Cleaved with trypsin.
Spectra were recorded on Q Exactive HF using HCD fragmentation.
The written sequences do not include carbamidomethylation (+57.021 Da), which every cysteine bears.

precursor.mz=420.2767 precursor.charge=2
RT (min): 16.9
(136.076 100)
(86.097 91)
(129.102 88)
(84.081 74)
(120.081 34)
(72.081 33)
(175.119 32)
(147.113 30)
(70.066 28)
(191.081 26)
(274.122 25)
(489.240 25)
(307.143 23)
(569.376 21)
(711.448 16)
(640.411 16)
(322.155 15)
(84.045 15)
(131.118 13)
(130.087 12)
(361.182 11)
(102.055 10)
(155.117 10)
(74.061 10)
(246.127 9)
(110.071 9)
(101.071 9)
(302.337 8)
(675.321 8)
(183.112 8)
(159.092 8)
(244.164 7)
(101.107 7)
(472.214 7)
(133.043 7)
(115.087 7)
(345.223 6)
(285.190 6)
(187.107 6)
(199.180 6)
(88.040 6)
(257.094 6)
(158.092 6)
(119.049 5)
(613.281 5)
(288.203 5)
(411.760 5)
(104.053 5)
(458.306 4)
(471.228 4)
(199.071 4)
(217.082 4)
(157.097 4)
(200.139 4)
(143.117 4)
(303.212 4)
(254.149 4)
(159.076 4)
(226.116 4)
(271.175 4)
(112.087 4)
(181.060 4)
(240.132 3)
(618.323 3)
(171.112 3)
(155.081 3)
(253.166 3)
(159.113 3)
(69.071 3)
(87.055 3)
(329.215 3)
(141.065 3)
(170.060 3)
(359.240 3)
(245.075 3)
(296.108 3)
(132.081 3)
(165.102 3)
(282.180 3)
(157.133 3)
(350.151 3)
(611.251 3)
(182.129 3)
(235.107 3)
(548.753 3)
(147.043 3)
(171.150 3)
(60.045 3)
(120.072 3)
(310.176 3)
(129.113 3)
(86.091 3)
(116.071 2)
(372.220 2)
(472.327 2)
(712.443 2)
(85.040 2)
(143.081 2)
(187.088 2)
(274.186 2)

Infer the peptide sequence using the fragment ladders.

Precursor (2+) at m/z 420.2767: neutral mass 838.539 Da.

Reading from the C-terminal end, the y series starts at water plus a proton (19.018):
y1 175.119: +156.101 = R
y2 288.203: +113.084 = L/I
y3 359.240: +71.037 = A
y4 472.327: +113.087 = L/I
y5 569.376: +97.049 = P
y6 640.411: +71.035 = A
y7 711.448: +71.037 = A
Subtracting the last y ion from MH+: 128.10 = K

b series, reading in from the N-terminus, initial value a proton (1.007):
b2 200.139: +199.132 = possibly A + K (order not shown)
b3 271.175: +71.036 = A

This spectrum was matched to KAAPIAIR, which has a computed mass of 838.539 Da. Caveat: nothing in these steps tells L from I.

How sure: secure, 99%
Peak annotations: 70.066 (Imm-P), 84.081 (Imm-K-NH3), 86.097 (Imm-L/I), 101.107 (a1+), 112.087 (Imm-R-NH3), 129.113 (Imm-R), 158.092 (y1-NH3+), 175.119 (y1+), 182.129 (b2-H2O+), 183.112 (b2-NH3+), 200.139 (b2+), 240.132 (internal AAP), 253.166 (b3-H2O+), 254.149 (b3-NH3+), 271.175 (b3+), 282.180 (internal API), 285.190 (y5++), 288.203 (y2+), 359.240 (y3+), 411.760 (prec-NH3++), 472.327 (y4+), 569.376 (y5+), 640.411 (y6+), 711.448 (y7+)